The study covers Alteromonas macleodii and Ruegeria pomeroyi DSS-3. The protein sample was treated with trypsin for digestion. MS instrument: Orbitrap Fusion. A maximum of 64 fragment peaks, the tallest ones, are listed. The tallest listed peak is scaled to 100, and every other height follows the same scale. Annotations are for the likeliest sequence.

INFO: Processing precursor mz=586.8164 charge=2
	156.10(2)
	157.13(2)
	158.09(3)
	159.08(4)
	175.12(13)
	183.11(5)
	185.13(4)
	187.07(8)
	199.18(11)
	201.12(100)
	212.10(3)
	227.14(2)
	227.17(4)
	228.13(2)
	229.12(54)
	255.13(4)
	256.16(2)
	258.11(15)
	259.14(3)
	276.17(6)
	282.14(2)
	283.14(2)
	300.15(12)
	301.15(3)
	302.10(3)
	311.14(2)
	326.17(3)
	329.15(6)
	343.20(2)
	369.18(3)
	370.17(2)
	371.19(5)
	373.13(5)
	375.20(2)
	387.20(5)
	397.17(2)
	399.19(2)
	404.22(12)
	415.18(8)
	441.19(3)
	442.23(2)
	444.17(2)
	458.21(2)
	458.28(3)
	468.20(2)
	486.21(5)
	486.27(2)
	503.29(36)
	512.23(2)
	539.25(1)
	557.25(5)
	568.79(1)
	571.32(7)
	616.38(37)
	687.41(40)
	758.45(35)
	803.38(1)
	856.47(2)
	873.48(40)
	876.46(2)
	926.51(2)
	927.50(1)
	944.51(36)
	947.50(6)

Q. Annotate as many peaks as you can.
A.
internal LA-CO	157.13
y(1)-NH3	158.09
internal AD-CO	159.08
y(1)	175.12
internal LA	185.13
internal AD	187.07
a(2)	201.12
internal VQ	228.13
b(2)	229.12
internal AAI	256.16
internal ADA	258.11
y(2)-NH3	259.14
y(2)	276.17
b(3)-H2O	282.14
b(3)	300.15
internal ADAA	329.15
internal LADA	371.19
y(3)-NH3	387.20
b(4)-H2O	397.17
y(3)	404.22
b(4)	415.18
y(4)-NH3	486.27
y(4)	503.29
b(6)-H2O	539.25
b(6)	557.25
y(5)	616.38
y(6)	687.41
y(7)	758.45
y(8)	873.48
y(9)	944.51

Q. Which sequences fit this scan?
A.
- DLADAAIVQTR (confidence 99%)

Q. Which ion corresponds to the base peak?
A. Peak at m/z 201.12, assigned a(2): the first 2 residues (DL), charge 1+, minus CO.